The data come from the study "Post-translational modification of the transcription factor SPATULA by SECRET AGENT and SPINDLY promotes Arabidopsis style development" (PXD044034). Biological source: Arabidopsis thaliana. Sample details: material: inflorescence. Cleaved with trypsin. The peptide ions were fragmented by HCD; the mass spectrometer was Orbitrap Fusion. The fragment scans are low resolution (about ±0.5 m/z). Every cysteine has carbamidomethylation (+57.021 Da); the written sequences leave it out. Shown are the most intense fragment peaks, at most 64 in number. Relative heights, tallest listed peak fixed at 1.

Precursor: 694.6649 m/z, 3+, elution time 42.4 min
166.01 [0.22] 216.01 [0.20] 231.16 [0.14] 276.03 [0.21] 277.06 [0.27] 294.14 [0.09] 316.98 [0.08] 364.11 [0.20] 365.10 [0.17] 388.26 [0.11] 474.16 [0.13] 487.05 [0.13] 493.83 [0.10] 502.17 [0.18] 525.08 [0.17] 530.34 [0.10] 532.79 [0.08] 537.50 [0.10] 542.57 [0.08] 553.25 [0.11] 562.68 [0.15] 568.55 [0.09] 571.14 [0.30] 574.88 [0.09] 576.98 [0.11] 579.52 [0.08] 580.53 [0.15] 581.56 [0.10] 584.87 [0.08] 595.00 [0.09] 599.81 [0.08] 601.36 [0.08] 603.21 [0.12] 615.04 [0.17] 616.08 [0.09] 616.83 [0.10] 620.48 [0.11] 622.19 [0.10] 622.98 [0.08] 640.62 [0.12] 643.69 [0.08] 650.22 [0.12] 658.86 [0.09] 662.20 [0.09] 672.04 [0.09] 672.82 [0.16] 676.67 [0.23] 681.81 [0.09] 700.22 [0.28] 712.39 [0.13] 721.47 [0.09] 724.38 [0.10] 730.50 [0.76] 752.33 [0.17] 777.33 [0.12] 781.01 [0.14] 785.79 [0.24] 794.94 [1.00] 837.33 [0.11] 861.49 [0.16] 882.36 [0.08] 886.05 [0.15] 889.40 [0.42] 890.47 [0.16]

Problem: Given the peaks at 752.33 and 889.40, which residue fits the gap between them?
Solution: A gap of 137.07 fits histidine (H), residue mass 137.06.

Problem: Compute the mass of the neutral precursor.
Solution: By the relation M = (m/z − 1.00728) × 3, M is 2080.973 Da.

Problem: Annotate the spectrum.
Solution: 166.01 (y1), 294.14 (y2), 502.17 (b4), 752.33 (b6), 889.40 (b7), 493.83 (b8²⁺), 542.57 (b9²⁺), 672.82 (b12²⁺), 730.50 (b13²⁺), 794.94 (b14²⁺), 276.03 (y2-H2O), 277.06 (y2-NH3), 364.11 (y3-NH3), 474.16 (a4), 724.38 (a6), 890.47 (b7+i)

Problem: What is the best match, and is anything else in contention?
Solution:
#1 INHHLHHPPSSSDEISQF | 99%

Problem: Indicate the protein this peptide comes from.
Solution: Transcription factor SPATULA (SPT, Q9FUA4), residues 35 to 52 (other genes whose proteins hold it: 2).

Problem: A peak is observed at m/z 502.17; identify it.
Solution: Peak m/z 502.17 -> b4: the first 4 residues (INHH), charge 1+.